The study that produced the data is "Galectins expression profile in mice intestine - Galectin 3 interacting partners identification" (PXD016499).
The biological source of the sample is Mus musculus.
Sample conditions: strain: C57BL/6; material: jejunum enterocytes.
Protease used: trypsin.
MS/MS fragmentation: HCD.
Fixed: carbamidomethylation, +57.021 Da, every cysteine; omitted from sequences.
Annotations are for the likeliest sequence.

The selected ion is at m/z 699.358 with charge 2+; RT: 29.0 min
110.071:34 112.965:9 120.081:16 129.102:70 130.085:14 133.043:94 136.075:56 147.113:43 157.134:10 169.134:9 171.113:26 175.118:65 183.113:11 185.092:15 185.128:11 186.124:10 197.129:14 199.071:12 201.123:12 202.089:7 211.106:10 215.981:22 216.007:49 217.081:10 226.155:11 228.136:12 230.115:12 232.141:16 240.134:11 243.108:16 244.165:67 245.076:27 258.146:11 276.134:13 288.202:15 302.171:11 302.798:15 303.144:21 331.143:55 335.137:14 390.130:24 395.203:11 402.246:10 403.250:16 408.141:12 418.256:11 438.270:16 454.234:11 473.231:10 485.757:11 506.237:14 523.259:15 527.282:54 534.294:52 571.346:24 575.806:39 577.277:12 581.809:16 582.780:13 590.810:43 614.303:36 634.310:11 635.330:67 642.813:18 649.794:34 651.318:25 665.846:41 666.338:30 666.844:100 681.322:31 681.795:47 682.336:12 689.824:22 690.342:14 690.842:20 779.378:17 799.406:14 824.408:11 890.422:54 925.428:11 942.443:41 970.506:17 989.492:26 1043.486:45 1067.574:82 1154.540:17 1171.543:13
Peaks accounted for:
147.113,y1 +K
244.165,y2 +P
527.282,y5 +PGE
970.506,y9
485.757,y9++
1067.574,y10 +P
534.294,y10++
642.813,y12++ +GC
171.113,b2 +LG
331.143,b3 +C
614.303,b6 +PSV
1154.540,b11
129.102,y1-H2O
130.085,y1-NH3
226.155,y2-H2O
634.310,y12-NH3++
303.144,a3
690.342,parent-H2O++
690.842,parent-NH3++
133.043,Imm-C(cam)
Interpretation: LGCPSVEKPGEPK (almost certain)
Molecular formula: C60H100N16O20S | Intensity explained: 33% | Backbone bonds with an ion: 8 of 12 | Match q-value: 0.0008 | Measured neutral mass: 1396.701 Da | Stretches of unproven order: S5-V6, E7-K8, P9-E11
Looks chimeric with: INQTYQQQYGR [z=2] - y1 175.118, b2 228.136, y2 232.141, y3 395.203, y4 523.259, y5 651.318, y6 779.378, y7 942.443, y8 1043.486, y9 1171.543